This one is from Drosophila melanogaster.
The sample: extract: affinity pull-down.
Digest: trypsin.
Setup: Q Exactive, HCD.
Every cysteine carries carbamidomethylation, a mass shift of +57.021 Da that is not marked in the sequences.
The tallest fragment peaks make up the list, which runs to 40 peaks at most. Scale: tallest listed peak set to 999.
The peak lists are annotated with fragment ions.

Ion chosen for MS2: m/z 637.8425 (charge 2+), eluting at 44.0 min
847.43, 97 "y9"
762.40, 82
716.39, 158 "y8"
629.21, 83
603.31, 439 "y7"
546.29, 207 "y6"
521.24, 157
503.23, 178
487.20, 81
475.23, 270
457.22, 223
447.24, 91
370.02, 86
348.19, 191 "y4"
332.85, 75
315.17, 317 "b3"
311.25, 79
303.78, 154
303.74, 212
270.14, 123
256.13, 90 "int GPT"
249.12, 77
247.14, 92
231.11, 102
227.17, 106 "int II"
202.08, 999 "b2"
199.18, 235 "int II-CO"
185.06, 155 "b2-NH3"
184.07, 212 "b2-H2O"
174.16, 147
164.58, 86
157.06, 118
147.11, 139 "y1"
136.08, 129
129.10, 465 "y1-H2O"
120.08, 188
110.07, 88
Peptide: SNIIMLGPTGSGK (0.99)
Modifications: none | Backbone bonds with an ion: 8 of 12 | Species: Drosophila melanogaster | Stretches of unproven order: S1-N2, P8-T9, G10-G12